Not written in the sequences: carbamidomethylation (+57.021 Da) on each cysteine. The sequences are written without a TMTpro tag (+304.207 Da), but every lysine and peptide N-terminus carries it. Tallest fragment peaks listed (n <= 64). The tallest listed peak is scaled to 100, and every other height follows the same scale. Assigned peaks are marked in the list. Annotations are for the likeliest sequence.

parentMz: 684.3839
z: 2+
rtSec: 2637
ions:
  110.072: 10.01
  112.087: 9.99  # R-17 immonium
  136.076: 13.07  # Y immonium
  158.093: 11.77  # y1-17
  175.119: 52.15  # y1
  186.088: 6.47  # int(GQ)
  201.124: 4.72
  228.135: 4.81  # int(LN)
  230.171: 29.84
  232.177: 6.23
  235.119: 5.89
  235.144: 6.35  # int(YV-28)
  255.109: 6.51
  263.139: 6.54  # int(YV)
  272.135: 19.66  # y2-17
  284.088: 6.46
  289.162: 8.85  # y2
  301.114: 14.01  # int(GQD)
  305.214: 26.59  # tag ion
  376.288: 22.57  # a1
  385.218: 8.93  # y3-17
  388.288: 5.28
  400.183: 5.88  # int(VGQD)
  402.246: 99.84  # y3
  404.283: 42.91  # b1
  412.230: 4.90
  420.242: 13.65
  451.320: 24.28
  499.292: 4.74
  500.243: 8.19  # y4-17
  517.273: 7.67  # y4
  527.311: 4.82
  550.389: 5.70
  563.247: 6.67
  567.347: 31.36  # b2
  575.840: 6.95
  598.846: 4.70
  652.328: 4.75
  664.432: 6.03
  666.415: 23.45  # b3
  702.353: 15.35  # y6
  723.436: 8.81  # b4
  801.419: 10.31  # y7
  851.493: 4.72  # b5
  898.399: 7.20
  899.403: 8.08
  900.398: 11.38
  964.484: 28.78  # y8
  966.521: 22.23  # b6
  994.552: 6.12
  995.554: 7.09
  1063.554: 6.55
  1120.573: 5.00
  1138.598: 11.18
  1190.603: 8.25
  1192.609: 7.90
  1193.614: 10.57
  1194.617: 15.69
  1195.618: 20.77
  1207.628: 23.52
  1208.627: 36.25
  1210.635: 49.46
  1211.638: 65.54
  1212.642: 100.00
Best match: VYVGQDLNR (confidence 0.80); VYVGQDINR (confidence 0.20)
Measured neutral mass: 1366.753 Da

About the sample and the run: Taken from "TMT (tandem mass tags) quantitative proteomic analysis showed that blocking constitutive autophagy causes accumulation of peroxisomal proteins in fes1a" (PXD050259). Sample from Arabidopsis thaliana. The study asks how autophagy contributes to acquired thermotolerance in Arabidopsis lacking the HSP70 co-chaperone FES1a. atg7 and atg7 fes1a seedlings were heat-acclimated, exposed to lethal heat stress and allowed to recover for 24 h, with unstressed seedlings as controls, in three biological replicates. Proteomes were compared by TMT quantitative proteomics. Sample details: material: seedlings; medium: MS solid medium. The proteins underwent trypsin digestion. The fragmentation method was HCD, and the measurements were made on Q Exactive HF.